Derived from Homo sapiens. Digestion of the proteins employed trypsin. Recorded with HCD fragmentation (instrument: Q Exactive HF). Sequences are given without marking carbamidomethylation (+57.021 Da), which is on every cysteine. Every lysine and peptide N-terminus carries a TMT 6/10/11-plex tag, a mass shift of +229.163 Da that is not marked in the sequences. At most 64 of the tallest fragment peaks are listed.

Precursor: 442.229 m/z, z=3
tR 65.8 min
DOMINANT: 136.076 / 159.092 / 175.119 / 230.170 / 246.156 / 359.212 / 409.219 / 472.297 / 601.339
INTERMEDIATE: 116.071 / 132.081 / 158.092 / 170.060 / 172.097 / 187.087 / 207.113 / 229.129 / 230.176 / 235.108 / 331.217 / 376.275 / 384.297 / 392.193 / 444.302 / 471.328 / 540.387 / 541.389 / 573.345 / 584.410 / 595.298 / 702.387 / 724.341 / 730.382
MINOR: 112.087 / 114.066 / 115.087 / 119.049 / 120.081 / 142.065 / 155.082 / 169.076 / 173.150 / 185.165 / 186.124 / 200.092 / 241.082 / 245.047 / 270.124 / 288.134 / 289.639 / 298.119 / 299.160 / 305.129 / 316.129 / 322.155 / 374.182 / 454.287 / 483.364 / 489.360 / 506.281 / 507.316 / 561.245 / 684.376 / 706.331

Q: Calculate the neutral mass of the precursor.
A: Neutral mass: 1323.665 Da; formula: (m/z − 1.00728) × 3.

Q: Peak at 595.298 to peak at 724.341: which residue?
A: Taking the difference yields 129.043, in agreement with glutamate (E), residue mass 129.043.

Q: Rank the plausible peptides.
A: ELEEWYAR
Posterior probability: 0.99
Alternatives: none found

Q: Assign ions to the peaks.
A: [(175.119, "y1"), (246.156, "y2"), (409.219, "y3"), (595.298, "y4"), (724.341, "y5"), (359.212, "b1"), (472.297, "b2"), (601.339, "b3"), (730.382, "b4"), (158.092, "y1-17"), (229.129, "y2-17"), (392.193, "y3-17"), (289.639, "y4-17(2+)"), (706.331, "y5-18"), (454.287, "b2-18"), (331.217, "a1"), (444.302, "a2"), (573.345, "a3"), (702.387, "a4"), (207.113, "int. YA-28"), (235.108, "int. YA"), (288.134, "int. EW-28"), (298.119, "int. EW-18"), (316.129, "int. EW"), (112.087, "imm R-17"), (136.076, "imm Y"), (159.092, "imm W"), (230.170, "intact tag")]

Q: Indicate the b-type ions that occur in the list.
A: b1, b2, b3 and b4.

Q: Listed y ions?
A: y1, y2, y3, y4 and y5.

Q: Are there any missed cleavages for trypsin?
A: None were missed.